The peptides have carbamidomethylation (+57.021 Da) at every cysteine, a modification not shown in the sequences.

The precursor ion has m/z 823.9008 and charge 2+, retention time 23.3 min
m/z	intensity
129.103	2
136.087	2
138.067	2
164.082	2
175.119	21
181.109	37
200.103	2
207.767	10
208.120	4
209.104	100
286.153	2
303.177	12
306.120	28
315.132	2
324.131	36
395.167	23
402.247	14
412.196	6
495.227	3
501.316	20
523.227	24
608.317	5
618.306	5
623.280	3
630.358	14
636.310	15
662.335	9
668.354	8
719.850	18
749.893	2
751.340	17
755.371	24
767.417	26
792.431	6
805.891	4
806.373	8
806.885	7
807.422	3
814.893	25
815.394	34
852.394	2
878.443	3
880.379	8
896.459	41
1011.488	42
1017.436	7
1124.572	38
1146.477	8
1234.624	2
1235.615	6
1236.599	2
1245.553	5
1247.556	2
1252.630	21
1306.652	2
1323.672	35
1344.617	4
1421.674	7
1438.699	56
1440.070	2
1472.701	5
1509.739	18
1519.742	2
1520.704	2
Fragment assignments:
175.119	y1
303.177	y2
402.247	y3
501.316	y4
630.358	y5
767.417	y6
896.459	y7
1011.488	y8
1124.572	y9
1252.630	y10
1323.672	y11
662.335	y11(2+)
1438.699	y12
719.850	y12(2+)
1509.739	y13
755.371	y13(2+)
209.104	b2
324.131	b3
395.167	b4
523.227	b5
636.310	b6
751.340	b7
880.379	b8
1017.436	b9
1146.477	b10
1245.553	b11
623.280	b11(2+)
1344.617	b12
286.153	y2-NH3
878.443	y7-H2O
1234.624	y10-H2O
1235.615	y10-NH3
1306.652	y11-NH3
1421.674	y12-NH3
306.120	b3-H2O
618.306	b6-H2O
181.109	a2
608.317	a6
814.893	parent-H2O(2+)
815.394	parent-NH3(2+)
200.103	internal AQ
315.132	internal DAQ
First choice: HADAQLDEHEVVQR (confidence 99%)
Modifications: none; Calculated monoisotopic mass: 1645.7808 Da; Backbone bonds with an ion: 13 of 13; Neutral mass: 1645.787 Da; Residues whose order the peaks leave open: none

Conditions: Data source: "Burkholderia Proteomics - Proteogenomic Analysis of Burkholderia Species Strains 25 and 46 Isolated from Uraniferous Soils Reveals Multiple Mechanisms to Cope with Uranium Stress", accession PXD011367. The sample was sourced from Burkholderia sp. H5.7(2011). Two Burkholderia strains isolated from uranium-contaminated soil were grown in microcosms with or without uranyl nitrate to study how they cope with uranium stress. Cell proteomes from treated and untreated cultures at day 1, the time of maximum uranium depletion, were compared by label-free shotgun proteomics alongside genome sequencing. Conditions of this sample: strain: SRS-46; genome: SAMN08567954; material: cells; treatment: untreated (no uranium); dose: 0 µM uranium; time: 1 day; medium: 4 M medium with 0.04% yeast extract. Digestion was done with trypsin. The instrument in this experiment was Q Exactive.